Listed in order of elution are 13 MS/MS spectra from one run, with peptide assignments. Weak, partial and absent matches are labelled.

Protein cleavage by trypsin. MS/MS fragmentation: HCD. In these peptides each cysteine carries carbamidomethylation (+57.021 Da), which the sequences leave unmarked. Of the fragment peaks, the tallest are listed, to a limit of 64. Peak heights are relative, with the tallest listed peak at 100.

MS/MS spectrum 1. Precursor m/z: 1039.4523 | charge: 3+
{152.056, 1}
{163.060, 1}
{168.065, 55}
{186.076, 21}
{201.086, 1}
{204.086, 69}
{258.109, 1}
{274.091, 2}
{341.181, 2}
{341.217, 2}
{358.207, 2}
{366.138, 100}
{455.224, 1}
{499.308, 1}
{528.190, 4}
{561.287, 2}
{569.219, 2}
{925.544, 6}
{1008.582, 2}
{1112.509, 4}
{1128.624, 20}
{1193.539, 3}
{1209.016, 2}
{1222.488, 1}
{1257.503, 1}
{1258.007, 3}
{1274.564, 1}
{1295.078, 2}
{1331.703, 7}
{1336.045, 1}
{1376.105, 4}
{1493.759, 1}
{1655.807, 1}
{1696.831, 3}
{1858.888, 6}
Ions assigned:
m/z 168.065: ox HexNAc-2H2O
m/z 186.076: ox HexNAc-H2O
m/z 204.086: ox HexNAc
m/z 341.181: y3-NH3
m/z 341.217: b3
m/z 358.207: y3
m/z 366.138: ox HexHexNAc
m/z 455.224: y4-NH3
m/z 528.190: ox Hex2HexNAc
m/z 925.544: Y0
m/z 1128.624: Y1
m/z 1331.703: Y2
m/z 1493.759: Y3
m/z 1655.807: Y4
Shortlist:
1. LLNINPN(+2190.79)K	90%

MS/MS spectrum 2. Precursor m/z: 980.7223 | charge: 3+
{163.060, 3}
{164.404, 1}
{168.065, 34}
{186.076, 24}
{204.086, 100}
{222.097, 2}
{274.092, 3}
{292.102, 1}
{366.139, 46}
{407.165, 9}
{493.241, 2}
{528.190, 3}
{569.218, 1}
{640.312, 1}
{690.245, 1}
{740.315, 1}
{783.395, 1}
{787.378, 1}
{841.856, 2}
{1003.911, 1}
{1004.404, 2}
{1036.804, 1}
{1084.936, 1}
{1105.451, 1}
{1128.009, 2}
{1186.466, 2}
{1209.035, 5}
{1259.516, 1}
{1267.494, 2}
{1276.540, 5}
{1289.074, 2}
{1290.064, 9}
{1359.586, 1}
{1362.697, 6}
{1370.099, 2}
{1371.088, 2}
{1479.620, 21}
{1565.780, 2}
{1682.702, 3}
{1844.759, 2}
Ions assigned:
m/z 168.065: ox HexNAc-2H2O
m/z 186.076: ox HexNAc-H2O
m/z 204.086: ox HexNAc
m/z 366.139: ox HexHexNAc
m/z 493.241: y4
m/z 528.190: ox Hex2HexNAc
m/z 640.312: y5
m/z 740.315: Y1^2+
m/z 787.378: y6
m/z 841.856: Y2^2+
m/z 1003.911: Y4^2+
m/z 1004.404: Y4^2+ 13C
m/z 1084.936: Y5^2+
m/z 1276.540: Y0
m/z 1479.620: Y1
m/z 1682.702: Y2
m/z 1844.759: Y3
Shortlist:
1. NNCTFFSCVK plus an N-glycan near 1664 Da; its composition is open	90%

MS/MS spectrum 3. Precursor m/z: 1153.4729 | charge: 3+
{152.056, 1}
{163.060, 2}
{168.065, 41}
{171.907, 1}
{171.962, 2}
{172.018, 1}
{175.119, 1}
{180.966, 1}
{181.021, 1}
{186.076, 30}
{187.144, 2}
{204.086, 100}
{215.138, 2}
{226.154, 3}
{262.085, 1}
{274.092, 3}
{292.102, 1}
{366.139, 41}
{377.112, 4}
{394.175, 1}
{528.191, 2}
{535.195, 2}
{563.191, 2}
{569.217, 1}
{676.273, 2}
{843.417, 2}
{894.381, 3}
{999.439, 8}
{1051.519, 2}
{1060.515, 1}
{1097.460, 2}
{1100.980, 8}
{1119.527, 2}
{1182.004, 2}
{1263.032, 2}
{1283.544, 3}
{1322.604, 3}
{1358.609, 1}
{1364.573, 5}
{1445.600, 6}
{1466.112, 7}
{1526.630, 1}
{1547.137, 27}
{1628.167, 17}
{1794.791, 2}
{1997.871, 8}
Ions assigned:
m/z 168.065: ox HexNAc-2H2O
m/z 186.076: ox HexNAc-H2O
m/z 204.086: ox HexNAc
m/z 226.154: internal-PK
m/z 262.085: b2
m/z 366.139: ox HexHexNAc
m/z 377.112: b3
m/z 394.175: y3
m/z 528.191: ox Hex2HexNAc
m/z 535.195: a4
m/z 563.191: b4
m/z 676.273: b5
m/z 894.381: y8
m/z 999.439: Y1^2+
m/z 1100.980: Y2^2+
m/z 1119.527: y10
m/z 1182.004: Y3^2+
m/z 1263.032: Y4^2+
m/z 1794.791: Y0
m/z 1997.871: Y1
Shortlist:
1. TCDWLPKPNMSASCK carrying about 1664 Da of N-glycan of unsettled composition	90%

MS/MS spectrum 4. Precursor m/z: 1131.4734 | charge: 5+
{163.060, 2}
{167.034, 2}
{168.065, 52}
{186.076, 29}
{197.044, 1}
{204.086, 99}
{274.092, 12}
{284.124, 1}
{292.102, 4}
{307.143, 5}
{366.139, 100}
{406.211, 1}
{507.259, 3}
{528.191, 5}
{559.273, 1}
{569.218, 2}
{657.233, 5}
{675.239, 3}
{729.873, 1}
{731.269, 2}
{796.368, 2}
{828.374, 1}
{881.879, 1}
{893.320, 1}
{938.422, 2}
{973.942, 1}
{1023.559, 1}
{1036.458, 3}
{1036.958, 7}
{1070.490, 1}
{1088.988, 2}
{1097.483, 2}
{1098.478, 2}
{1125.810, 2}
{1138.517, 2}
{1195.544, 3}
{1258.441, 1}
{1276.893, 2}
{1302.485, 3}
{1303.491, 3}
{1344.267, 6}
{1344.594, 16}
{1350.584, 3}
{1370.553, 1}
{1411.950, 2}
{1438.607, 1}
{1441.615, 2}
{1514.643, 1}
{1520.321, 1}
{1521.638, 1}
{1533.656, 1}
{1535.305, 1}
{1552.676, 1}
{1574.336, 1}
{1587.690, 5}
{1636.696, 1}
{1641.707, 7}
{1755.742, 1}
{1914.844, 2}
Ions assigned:
m/z 168.065: ox HexNAc-2H2O
m/z 186.076: ox HexNAc-H2O
m/z 204.086: ox HexNAc
m/z 284.124: internal-PAD
m/z 307.143: y2
m/z 366.139: ox HexHexNAc
m/z 406.211: y3
m/z 507.259: y4
m/z 528.191: ox Hex2HexNAc
m/z 881.879: b15^2+
m/z 938.422: b16^2+
m/z 973.942: b17^2+
m/z 1070.490: a9
m/z 1088.988: b19^2+
m/z 1098.478: b9
m/z 1138.517: b20^2+
m/z 1195.544: b21^2+
m/z 1344.267: Y1^3+
m/z 1344.594: Y1^3+ 13C
m/z 1411.950: Y2^3+
m/z 1438.607: y12
m/z 1441.615: b12
m/z 1552.676: y13
Shortlist:
1. CSQKPVTHCVEDGTYLATEVNPADTCCNITVCK, glycosylated (about 1826 Da of glycan, composition uncertain)	90%

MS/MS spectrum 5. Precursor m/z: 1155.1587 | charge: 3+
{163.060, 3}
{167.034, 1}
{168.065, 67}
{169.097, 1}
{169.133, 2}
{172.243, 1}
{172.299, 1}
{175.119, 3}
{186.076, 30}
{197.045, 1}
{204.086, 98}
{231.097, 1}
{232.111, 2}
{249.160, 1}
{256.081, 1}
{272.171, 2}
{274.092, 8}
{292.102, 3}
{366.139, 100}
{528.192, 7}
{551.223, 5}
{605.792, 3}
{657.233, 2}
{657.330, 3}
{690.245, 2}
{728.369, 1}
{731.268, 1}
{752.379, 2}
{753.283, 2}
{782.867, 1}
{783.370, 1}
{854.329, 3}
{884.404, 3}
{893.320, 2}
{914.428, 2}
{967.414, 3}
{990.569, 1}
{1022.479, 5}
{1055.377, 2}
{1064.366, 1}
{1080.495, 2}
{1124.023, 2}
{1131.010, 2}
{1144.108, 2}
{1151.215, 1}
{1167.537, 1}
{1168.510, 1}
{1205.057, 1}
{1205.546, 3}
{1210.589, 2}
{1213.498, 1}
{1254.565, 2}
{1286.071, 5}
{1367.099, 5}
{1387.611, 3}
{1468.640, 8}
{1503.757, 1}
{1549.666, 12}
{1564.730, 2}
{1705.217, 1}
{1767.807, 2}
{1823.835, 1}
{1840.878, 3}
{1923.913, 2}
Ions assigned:
m/z 168.065: ox HexNAc-2H2O
m/z 175.119: y1
m/z 186.076: ox HexNAc-H2O
m/z 204.086: ox HexNAc
m/z 249.160: a2
m/z 366.139: ox HexHexNAc
m/z 528.192: ox Hex2HexNAc
m/z 551.223: y4
m/z 657.330: b6-NH3
m/z 753.283: y6
m/z 782.867: y14^2+
m/z 783.370: y14^2+ 13C
m/z 854.329: y7
m/z 967.414: y8
m/z 1022.479: Y1^2+
m/z 1080.495: y9
m/z 1124.023: Y2^2+
m/z 1167.537: y10
m/z 1205.057: Y3^2+
m/z 1254.565: y11
m/z 1286.071: Y4^2+
m/z 1367.099: Y5^2+
m/z 1564.730: y14
m/z 1840.878: Y0
Shortlist:
1. YLPVNSSLLTSDCSER carrying about 1623 Da of N-glycan of unsettled composition	90%

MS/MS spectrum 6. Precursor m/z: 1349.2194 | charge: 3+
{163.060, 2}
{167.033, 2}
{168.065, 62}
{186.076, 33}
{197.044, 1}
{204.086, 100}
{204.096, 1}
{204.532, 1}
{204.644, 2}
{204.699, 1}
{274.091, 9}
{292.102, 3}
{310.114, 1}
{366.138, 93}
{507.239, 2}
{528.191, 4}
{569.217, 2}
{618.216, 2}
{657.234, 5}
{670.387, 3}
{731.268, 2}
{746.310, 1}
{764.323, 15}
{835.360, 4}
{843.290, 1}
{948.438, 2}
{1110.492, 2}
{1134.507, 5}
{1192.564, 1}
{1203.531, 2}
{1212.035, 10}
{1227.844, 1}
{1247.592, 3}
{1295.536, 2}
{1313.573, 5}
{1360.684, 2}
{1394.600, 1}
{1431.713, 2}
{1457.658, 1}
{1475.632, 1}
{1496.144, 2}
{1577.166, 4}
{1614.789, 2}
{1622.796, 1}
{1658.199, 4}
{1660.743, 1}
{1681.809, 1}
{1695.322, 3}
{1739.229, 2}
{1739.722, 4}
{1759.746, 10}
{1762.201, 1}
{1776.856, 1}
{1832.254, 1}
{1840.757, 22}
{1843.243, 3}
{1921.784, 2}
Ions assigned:
m/z 168.065: ox HexNAc-2H2O
m/z 186.076: ox HexNAc-H2O
m/z 204.086: ox HexNAc
m/z 292.102: b3-H2O
m/z 310.114: b3
m/z 366.138: ox HexHexNAc
m/z 507.239: y5
m/z 528.191: ox Hex2HexNAc
m/z 618.216: internal-PCGSTD
m/z 746.310: y7-H2O
m/z 764.323: y7
m/z 835.360: y8
m/z 843.290: b8-NH3
m/z 948.438: y9
m/z 1110.492: Y0^2+
m/z 1134.507: y11
m/z 1212.035: Y1^2+
m/z 1247.592: y12
m/z 1313.573: Y2^2+
m/z 1360.684: y13
m/z 1394.600: Y3^2+
m/z 1431.713: y14
m/z 1475.632: Y4^2+
m/z 1681.809: y16
Shortlist:
1. GDHNDSYALLGELAPCGSTDK, glycosylated (about 1826 Da of glycan, composition uncertain)	90%

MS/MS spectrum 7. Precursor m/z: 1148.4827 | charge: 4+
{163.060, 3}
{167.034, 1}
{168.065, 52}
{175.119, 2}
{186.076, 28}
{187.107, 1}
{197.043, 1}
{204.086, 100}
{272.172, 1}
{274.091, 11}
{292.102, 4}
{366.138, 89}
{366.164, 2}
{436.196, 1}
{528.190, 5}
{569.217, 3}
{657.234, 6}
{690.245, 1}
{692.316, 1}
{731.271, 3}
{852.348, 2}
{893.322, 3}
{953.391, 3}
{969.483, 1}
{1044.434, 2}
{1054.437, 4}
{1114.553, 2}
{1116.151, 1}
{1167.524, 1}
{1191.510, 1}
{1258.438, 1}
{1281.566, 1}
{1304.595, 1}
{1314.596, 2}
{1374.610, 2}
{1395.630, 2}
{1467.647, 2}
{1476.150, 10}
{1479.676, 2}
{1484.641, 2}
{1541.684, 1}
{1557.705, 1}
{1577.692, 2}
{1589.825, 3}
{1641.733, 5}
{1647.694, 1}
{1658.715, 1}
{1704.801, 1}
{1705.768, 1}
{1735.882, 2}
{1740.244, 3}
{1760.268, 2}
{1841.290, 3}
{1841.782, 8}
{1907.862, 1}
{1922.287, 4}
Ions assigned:
m/z 168.065: ox HexNAc-2H2O
m/z 175.119: y1
m/z 186.076: ox HexNAc-H2O
m/z 187.107: a2
m/z 204.086: ox HexNAc
m/z 274.091: ox NeuAc-H2O
m/z 292.102: ox NeuAc
m/z 366.138: ox HexHexNAc
m/z 436.196: y3
m/z 528.190: ox Hex2HexNAc
m/z 657.234: ox HexHexNAcNeuAc
m/z 692.316: y5
m/z 852.348: y6
m/z 953.391: y7
m/z 1044.434: b10
m/z 1054.437: y8
m/z 1167.524: y9
m/z 1191.510: b11
m/z 1281.566: y10
m/z 1304.595: b12
m/z 1374.610: Y0^2+
m/z 1467.647: b13
m/z 1476.150: Y1^2+
m/z 1557.705: y12
m/z 1577.692: Y2^2+
m/z 1658.715: Y3^2+
m/z 1704.801: y13
Shortlist:
1. DVGSCPNSQVFLYNLTTCQQTCR, glycosylated (about 1841 Da of glycan, composition uncertain), taking the precursor as the M+2 isotope peak	90%

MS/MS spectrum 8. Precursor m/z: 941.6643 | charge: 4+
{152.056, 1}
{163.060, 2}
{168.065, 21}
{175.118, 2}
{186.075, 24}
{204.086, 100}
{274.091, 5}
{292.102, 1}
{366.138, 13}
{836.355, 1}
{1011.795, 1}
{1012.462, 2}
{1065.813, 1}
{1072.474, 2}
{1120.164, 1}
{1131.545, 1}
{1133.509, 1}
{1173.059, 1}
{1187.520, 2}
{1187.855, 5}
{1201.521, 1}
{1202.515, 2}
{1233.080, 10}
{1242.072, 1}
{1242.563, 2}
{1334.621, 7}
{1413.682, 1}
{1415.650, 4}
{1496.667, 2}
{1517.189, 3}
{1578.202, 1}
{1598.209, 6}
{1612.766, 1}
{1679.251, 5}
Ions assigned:
m/z 168.065: ox HexNAc-2H2O
m/z 175.118: y1
m/z 186.075: ox HexNAc-H2O
m/z 204.086: ox HexNAc
m/z 366.138: ox HexHexNAc
m/z 836.355: y6
m/z 1072.474: y8
m/z 1131.545: Y0^2+
m/z 1201.521: y9
m/z 1202.515: y9 13C
m/z 1233.080: Y1^2+
m/z 1334.621: Y2^2+
m/z 1413.682: y11
m/z 1415.650: Y3^2+
m/z 1496.667: Y4^2+
m/z 1612.766: y13
Shortlist:
1. TNSTFVQALVEHVKEECDR plus an N-glycan near 1502 Da; its composition is open	90%

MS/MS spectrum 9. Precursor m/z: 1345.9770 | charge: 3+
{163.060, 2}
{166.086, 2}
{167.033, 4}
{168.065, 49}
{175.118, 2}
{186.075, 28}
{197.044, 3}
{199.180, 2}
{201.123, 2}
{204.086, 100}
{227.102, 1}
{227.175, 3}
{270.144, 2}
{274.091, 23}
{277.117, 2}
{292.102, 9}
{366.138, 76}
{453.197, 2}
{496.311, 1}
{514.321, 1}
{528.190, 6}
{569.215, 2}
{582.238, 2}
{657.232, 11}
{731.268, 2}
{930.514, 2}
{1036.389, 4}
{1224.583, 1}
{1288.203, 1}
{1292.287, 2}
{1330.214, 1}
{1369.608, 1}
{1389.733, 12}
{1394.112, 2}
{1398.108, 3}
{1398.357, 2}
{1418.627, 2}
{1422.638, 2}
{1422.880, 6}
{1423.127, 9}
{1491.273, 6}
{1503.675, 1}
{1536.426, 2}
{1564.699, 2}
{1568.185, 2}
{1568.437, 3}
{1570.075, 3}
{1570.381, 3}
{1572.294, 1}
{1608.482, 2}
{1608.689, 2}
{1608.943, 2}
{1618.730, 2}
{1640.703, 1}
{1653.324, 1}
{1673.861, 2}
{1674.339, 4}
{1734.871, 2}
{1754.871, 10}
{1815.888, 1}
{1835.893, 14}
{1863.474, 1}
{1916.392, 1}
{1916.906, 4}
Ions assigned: none
Shortlist: no reliable match

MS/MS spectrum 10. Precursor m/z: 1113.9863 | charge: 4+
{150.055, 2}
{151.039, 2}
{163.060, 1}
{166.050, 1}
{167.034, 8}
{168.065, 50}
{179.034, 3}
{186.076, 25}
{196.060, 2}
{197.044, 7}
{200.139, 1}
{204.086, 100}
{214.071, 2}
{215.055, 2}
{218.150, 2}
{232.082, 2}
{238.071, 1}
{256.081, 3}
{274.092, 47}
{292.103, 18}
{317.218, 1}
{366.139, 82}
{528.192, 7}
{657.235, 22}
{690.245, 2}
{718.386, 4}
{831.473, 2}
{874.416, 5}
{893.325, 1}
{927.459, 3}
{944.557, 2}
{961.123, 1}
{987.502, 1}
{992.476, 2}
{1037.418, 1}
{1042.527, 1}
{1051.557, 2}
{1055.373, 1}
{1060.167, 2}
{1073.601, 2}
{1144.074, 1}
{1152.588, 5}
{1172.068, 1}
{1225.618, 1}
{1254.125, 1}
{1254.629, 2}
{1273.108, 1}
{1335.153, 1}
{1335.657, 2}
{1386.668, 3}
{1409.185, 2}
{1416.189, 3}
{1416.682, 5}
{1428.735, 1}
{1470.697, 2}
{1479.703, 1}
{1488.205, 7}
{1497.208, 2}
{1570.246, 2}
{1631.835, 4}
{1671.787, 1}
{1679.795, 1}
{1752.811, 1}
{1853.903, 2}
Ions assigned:
m/z 168.065: ox HexNAc-2H2O
m/z 186.076: ox HexNAc-H2O
m/z 200.139: a2
m/z 204.086: ox HexNAc
m/z 274.092: ox NeuAc-H2O
m/z 292.103: ox NeuAc
m/z 366.139: ox HexHexNAc
m/z 528.192: ox Hex2HexNAc
m/z 657.235: ox HexHexNAcNeuAc
m/z 874.416: y8
m/z 927.459: y18^2+
m/z 987.502: y9
m/z 992.476: Y1^3+
m/z 1060.167: Y2^3+
m/z 1172.068: y23^2+
m/z 1225.618: y12-NH3
m/z 1273.108: y25^2+
m/z 1386.668: Y0^2+
m/z 1428.735: y14
m/z 1488.205: Y1^2+
m/z 1853.903: y18
Shortlist:
1. NISDGFDGIPDNVDAALALPAHSYSGR carrying about 1679 Da of N-glycan of unsettled composition, taking the precursor as the M+2 isotope peak	90%

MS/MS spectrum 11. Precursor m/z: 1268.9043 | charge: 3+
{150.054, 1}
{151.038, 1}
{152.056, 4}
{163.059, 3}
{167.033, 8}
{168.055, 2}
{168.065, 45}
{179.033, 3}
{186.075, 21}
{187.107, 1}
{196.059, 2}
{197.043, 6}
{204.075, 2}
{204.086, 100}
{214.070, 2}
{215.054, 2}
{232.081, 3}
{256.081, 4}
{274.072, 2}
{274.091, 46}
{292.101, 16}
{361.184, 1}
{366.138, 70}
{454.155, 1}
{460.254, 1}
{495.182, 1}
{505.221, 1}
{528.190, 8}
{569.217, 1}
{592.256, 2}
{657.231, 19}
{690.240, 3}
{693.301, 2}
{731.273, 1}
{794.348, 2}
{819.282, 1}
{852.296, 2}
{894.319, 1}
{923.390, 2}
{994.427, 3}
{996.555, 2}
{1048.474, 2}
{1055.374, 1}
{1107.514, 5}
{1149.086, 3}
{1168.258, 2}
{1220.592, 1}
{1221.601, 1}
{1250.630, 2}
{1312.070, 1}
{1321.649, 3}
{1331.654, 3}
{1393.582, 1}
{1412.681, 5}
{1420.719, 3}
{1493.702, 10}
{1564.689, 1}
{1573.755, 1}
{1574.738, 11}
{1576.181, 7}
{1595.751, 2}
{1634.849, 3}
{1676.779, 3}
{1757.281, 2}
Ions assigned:
m/z 168.065: ox HexNAc-2H2O
m/z 186.075: ox HexNAc-H2O
m/z 204.086: ox HexNAc
m/z 274.091: ox NeuAc-H2O
m/z 292.101: ox NeuAc
m/z 361.184: b3
m/z 366.138: ox HexHexNAc
m/z 460.254: b4
m/z 505.221: y4
m/z 528.190: ox Hex2HexNAc
m/z 592.256: y5
m/z 657.231: ox HexHexNAcNeuAc
m/z 693.301: y6
m/z 794.348: y7
m/z 923.390: y8
m/z 994.427: y9
m/z 1107.514: y10
m/z 1149.086: Y1^2+
m/z 1220.592: y11
m/z 1221.601: y11 13C
m/z 1250.630: Y2^2+
m/z 1321.649: y12
m/z 1331.654: Y3^2+
m/z 1412.681: Y4^2+
m/z 1420.719: y13
m/z 1493.702: Y5^2+
m/z 1634.849: y15
Shortlist:
1. FVN(+1710.60)VTIVTILAETTSDNEK	90%

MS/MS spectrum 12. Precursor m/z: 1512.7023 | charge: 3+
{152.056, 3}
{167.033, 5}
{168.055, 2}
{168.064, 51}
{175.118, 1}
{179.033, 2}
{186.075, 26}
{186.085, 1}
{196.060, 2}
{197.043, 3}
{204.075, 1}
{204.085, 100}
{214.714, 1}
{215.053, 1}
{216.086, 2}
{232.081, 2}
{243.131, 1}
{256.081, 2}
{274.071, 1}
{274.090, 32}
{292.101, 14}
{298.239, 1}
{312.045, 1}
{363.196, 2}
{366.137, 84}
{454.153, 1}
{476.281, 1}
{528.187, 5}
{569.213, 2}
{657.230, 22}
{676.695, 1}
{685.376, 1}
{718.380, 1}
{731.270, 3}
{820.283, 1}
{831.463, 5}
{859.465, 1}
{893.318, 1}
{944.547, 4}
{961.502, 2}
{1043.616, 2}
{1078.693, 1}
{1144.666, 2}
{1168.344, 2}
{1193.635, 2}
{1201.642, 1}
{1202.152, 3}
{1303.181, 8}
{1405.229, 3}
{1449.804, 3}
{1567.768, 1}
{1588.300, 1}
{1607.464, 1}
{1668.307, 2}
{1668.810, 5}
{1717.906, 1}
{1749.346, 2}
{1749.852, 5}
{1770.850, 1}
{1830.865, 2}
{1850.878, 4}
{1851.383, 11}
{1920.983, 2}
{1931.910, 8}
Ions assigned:
m/z 168.064: ox HexNAc-2H2O
m/z 175.118: y1
m/z 186.075: ox HexNAc-H2O
m/z 204.085: ox HexNAc
m/z 243.131: internal-LE
m/z 363.196: y3
m/z 366.137: ox HexHexNAc
m/z 476.281: y4
m/z 528.187: ox Hex2HexNAc
m/z 685.376: b6
m/z 718.380: y6
m/z 831.463: y7
m/z 859.465: y16^2+
m/z 944.547: y8
m/z 1043.616: y9
m/z 1144.666: y10
m/z 1201.642: Y0^2+
m/z 1202.152: Y0^2+ 13C
m/z 1303.181: Y1^2+
m/z 1449.804: y13
m/z 1717.906: y16
Shortlist:
1. LSLLEEPGNGTFTVILNQLTSR plus an N-glycan near 2134 Da; its composition is open	90%

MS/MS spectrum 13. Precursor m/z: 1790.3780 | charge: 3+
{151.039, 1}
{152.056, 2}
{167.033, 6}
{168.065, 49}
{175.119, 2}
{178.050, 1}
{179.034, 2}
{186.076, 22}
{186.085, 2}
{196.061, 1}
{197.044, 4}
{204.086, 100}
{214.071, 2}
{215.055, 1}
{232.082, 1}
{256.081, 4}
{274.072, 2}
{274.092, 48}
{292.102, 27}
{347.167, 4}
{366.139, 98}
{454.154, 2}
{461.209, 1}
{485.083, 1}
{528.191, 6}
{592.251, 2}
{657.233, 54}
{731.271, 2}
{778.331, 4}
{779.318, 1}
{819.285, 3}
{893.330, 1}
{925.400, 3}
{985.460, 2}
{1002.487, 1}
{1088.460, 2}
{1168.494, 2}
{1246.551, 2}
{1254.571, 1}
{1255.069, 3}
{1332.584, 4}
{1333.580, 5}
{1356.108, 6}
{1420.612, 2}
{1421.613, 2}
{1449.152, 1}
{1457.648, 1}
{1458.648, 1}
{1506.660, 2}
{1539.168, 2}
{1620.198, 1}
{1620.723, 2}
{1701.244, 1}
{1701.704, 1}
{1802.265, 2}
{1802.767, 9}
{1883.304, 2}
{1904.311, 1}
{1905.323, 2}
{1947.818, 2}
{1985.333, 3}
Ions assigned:
m/z 168.065: ox HexNAc-2H2O
m/z 175.119: y1
m/z 186.076: ox HexNAc-H2O
m/z 204.086: ox HexNAc
m/z 274.092: ox NeuAc-H2O
m/z 292.102: ox NeuAc
m/z 347.167: y3
m/z 366.139: ox HexHexNAc
m/z 461.209: y4
m/z 528.191: ox Hex2HexNAc
m/z 592.251: y5
m/z 657.233: ox HexHexNAcNeuAc
m/z 778.331: y6
m/z 925.400: y7
m/z 985.460: b8-NH3
m/z 1002.487: b8
m/z 1088.460: y8
m/z 1254.571: Y0^2+
m/z 1255.069: Y0^2+ 13C
m/z 1332.584: y10
m/z 1333.580: y10 13C
m/z 1356.108: Y1^2+
m/z 1457.648: Y2^2+
m/z 1506.660: y12
Shortlist:
1. QLEEFLN(+2861.00)QSSPFYFWMNGDR	90%